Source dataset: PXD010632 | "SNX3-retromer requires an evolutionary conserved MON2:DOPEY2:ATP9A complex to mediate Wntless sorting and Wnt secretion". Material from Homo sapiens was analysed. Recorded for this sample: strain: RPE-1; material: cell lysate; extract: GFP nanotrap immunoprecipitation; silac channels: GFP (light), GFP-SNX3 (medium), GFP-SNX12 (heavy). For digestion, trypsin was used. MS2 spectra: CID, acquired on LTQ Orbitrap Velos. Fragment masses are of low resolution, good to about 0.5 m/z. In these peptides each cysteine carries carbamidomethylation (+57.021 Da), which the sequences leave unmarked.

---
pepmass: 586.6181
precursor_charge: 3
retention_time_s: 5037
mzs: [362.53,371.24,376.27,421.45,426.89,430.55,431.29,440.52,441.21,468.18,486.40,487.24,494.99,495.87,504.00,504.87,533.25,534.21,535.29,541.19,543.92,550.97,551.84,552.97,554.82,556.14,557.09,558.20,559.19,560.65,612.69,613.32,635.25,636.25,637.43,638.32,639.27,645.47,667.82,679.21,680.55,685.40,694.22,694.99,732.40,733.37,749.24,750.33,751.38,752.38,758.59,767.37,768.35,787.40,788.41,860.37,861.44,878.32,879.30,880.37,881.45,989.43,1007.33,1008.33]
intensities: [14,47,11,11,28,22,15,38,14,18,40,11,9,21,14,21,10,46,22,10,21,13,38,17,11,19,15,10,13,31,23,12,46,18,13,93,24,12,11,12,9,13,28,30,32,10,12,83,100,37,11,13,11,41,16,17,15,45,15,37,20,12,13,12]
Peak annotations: 371.24 [y2], 534.21 [y3], 635.25 [y4], 750.33 [y5], 878.32 [y6], 1007.33 [y7], 560.65 [y8^2+], 468.18 [b4], 638.32 [b6], 751.38 [b7], 376.27 [b7^2+], 880.37 [b8], 440.52 [b8^2+], 504.87 [b9^2+], 612.69 [b11^2+], 787.40 [b13^2+], 860.37 [y6-18], 694.22 [b12^2+ or y11-18^2+], 535.29 [y3 iso1], 636.25 [y4 iso1], 639.27 [b6 iso1], 752.38 [b7 iso1], 879.30 [y6 iso1], 881.45 [b8 iso1]
First choice: GR(+10.01)EDVALEQDTYWR(+10.01) (very strong)
Mods: a heavy SILAC label on R2 and a heavy SILAC label on R14
Formula: C63[13C]12H112N14[15N]8O26
Monoisotopic mass: 1756.8283 Da
Error: +2.3 ppm
Bonds covered: 9 of 13
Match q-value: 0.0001
Source protein: Microtubule-associated protein 1A (MAP1A, P78559)
Position in protein: 1685-1698
Organism: Homo sapiens
Observed mass: 1756.832 Da